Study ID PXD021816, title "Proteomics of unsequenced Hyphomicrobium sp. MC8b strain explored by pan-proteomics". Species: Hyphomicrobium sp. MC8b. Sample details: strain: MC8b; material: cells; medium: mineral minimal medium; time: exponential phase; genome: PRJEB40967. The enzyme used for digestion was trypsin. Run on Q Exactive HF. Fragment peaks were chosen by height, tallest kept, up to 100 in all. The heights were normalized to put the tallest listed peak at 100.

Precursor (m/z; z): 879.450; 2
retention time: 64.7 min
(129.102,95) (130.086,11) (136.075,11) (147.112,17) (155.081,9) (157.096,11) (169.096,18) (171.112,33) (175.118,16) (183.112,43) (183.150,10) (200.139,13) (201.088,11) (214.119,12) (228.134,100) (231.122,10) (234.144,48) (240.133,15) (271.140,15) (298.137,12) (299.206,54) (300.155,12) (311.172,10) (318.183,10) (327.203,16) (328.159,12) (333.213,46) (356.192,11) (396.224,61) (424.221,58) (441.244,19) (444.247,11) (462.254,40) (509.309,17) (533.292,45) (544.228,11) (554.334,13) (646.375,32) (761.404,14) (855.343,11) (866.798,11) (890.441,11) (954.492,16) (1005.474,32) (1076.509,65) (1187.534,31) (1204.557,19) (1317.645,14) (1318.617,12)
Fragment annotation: y1 +K (147.112); y2 +S (234.144); y3 +V (333.213); y4 +E (462.254); y5 +A (533.292); y6 +L (646.375); y7 +D (761.404); y8 +E (890.441); y9 +D (1005.474); y10 +A (1076.509); y11 +Q (1204.557); y12 +L (1317.645); b2 +LG (171.112); b3 +G (228.134); b4 +V (327.203); b5 +N (441.244); b6 +L (554.334); y1-H2O (129.102); y1-NH3 (130.086); y4-H2O (444.247); y11-NH3 (1187.534); b5-NH3 (424.221); a3 (200.139); a4 (299.206); internal-GV (157.096); internal-AE (201.088); internal-VN (214.119); internal-GVN (271.140); internal-DLA (300.155); internal-GGVN (328.159); internal-NLQ (356.192)
Potential peptides: {"LGGVNLQADEDLAEVSK": "high"}
Molecular formula: C74H124N20O29 | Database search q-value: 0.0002 | Source protein: Chromosome partition protein Smc (smc, N0B6N4) | Stretches of unproven order: L1-G2